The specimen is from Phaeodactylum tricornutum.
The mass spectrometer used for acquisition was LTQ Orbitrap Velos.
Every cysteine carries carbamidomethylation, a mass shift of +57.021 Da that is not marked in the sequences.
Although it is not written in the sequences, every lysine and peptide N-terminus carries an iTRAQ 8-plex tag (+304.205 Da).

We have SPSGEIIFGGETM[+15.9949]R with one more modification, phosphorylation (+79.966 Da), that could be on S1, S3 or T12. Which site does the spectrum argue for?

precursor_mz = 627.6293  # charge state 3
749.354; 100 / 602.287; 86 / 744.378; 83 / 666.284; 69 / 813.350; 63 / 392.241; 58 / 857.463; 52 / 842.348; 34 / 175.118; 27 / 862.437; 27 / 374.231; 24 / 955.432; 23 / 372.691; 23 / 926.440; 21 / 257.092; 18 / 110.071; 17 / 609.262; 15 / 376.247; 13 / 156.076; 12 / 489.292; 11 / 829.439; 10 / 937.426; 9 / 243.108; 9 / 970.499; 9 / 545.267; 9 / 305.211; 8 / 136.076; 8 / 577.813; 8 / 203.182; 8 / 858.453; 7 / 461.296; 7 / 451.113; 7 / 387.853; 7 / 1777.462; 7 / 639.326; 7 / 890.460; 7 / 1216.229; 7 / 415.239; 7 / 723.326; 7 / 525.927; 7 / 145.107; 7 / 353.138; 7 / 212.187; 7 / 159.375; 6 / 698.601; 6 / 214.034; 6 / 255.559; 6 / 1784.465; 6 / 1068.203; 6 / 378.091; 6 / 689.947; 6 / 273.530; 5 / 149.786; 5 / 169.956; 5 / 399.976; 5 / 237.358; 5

SPS[+79.9663]GEIIFGGETM[+15.9949]R, modified at S3. Fits S3, not S1: b1 at 392.241 and b2 at 489.292. A fit to y6 at 666.284, y7 at 813.350 and b5 at 842.348 is obtained with S3 and not with T12.

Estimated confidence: very likely
Labelled peaks: 175.118 [y1]; 305.211 [tag ion]; 392.241 [b1]; 451.113 [internal PS[+79.9663]GE]; 461.296 [a2]; 489.292 [b2]; 545.267 [y5-CH4SO]; 602.287 [y6-CH4SO]; 609.262 [y5]; 666.284 [y6]; 744.378 [b5-H3PO4]; 749.354 [y7-CH4SO]; 813.350 [y7]; 842.348 [b5]; 857.463 [b6-H3PO4]; 858.453 [b6-H3PO4 isotope]; 862.437 [y8-CH4SO]; 926.440 [y8]; 937.426 [b6-H2O]; 955.432 [b6]